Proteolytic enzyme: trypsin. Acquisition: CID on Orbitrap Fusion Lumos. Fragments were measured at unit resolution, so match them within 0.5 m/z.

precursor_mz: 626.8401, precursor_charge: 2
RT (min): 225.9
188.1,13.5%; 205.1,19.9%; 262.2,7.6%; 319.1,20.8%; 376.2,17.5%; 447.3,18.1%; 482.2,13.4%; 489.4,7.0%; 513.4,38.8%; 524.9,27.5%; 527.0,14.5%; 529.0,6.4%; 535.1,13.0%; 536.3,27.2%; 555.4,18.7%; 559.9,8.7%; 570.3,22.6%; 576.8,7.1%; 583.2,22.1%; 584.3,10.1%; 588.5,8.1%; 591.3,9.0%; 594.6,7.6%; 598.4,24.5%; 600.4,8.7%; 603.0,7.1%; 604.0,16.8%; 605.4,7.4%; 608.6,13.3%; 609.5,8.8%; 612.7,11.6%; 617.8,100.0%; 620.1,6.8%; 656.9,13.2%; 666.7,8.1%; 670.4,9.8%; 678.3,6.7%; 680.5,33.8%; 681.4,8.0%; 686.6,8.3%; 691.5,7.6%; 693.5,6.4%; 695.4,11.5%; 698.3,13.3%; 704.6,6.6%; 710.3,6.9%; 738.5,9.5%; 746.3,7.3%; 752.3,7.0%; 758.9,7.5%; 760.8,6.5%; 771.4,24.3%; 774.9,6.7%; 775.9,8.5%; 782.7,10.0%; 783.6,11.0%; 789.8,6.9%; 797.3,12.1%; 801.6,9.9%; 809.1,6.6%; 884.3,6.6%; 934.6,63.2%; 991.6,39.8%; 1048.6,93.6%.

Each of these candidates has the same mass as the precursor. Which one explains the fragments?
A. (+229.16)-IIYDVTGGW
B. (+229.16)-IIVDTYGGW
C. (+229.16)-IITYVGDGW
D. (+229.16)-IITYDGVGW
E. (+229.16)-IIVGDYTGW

B, (+229.16)-IIVDTYGGW. For the b and y ions, the match counts are 7 for A, 13 for B, 5 for C, 5 for D and 8 for E.

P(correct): 99%
Assignments:
- 188.1: y1-NH3
- 205.1: y1
- 262.2: y2
- 319.1: y3
- 482.2: y4
- 555.4: b3
- 583.2: y5
- 584.3: y5 M+1
- 617.8: p-H2O²⁺
- 670.4: b4
- 698.3: y6
- 771.4: b5
- 797.3: y7
- 934.6: b6
- 991.6: b7
- 1048.6: b8